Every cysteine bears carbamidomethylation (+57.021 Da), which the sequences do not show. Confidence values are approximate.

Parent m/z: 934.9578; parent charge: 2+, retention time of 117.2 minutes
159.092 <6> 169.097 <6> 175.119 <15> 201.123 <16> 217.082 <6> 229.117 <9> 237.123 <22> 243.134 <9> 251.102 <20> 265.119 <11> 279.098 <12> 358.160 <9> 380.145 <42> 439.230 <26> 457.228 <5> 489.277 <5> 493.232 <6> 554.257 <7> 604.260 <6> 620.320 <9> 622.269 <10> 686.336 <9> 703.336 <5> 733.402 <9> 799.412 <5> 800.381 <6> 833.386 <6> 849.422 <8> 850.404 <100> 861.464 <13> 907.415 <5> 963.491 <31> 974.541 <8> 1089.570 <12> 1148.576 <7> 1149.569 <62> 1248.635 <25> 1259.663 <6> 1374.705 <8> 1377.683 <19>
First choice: TYDIEVWIPAQNTYR
How sure: 90%
PTMs: none | Precursor error: -5.0 ppm | Share of listed intensity explained: 30% | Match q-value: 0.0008 | Source protein: Serine--tRNA ligase (serS, Q1LQJ5) | Location: 343-357 | Protein's organism: Cupriavidus metallidurans | Measured neutral mass: 1867.901 Da
Matched peaks: W immonium at 159.092 | y1+ at 175.119 | a2+ at 237.123 | b2+ at 265.119 | int(DIE) at 358.160 | b3+ at 380.145 | y3+ at 439.230 | int(DIEV) at 457.228 | b4+ at 493.232 | b5-H2O+ at 604.260 | b5+ at 622.269 | b6-H2O+ at 703.336 | y7+ at 849.422 | b7+ at 907.415 | y9+ at 1148.576

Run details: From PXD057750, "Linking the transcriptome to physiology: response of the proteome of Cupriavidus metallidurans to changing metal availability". The sample was prepared from Cupriavidus metallidurans CH34. The sample: medium: Tris-buffered mineral salt medium with sodium gluconate. Enzyme: trypsin. The fragmentation method was HCD, and the measurements were made on Orbitrap Exploris 480.